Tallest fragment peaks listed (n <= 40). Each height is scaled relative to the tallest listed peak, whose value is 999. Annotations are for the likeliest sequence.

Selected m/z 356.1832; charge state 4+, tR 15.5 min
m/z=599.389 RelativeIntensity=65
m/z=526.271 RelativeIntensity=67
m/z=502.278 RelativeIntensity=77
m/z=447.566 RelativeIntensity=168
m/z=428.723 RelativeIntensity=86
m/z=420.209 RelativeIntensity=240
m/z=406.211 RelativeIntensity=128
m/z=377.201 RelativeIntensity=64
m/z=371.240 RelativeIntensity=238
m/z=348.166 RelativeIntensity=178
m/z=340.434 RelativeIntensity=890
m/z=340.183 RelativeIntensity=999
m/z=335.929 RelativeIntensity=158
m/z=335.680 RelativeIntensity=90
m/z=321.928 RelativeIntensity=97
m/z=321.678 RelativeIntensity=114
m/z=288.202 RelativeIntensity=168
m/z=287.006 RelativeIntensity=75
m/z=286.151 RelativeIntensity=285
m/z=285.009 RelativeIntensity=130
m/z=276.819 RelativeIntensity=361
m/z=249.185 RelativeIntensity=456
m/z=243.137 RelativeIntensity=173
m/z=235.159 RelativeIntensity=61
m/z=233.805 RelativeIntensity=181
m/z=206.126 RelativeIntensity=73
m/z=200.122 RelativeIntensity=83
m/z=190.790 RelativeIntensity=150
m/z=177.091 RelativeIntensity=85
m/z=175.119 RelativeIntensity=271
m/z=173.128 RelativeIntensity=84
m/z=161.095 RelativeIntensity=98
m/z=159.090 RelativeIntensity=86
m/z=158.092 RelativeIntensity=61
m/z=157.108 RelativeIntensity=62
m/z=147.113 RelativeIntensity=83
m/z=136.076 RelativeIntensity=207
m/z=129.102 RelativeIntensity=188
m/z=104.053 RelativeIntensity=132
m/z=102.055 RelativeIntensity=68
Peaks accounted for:
* 340.183 = parent-64^4+
* 340.434 = parent-64^4+ isotope
* 286.151 = b6^3+
* 175.119 = y1
* 420.209 = b6-17^2+
* 348.166 = y5^2+
* 243.137 = b5^3+
* 288.202 = y2
* 104.053 = imm(M)
* 428.723 = b6^2+
* 200.122 = b4^3+
* 502.278 = y4-64
* 102.055 = imm(E)
* 157.108 = b2^2+
* 235.159 = b3^2+
* 158.092 = y1-17
Possible sequences: {"RRREEEM[+15.9949]MIR": "likely", "RRREEEMM[+15.9949]IR": "unlikely"}
From protein: Splicing factor, proline- and glutamine-rich (SFPQ, P23246); Residues: 572-581; Neutral mass: 1420.704 Da

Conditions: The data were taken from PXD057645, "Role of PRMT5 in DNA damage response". organism=Homo sapiens. The sample: treatment: untreated. Digestion: trypsin. The fragmentation method was HCD, and the measurements were made on Orbitrap Exploris 240.